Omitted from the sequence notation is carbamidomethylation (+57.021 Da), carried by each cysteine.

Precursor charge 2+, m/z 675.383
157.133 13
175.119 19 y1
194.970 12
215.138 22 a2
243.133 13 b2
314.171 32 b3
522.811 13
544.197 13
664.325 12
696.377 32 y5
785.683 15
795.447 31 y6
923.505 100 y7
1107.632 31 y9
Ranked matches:
* ELAIQVFQVFR, 0.99
Monoisotopic mass: 1348.7503 Da | Intensity explained: 79% | Protein's organism: Caenorhabditis elegans | Neutral mass: 1348.751 Da

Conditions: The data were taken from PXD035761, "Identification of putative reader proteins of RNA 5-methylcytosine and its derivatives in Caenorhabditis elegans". Derived from Caenorhabditis elegans. Sample details: material: whole worm lysate, RNA bait pulldown; time: gravid adult; medium: NGM plates with E. coli HB101. Digestion protease: trypsin. The measurements were made on Q Exactive. Fragment peaks have been charge-reduced to 1+ wherever their charge could be determined.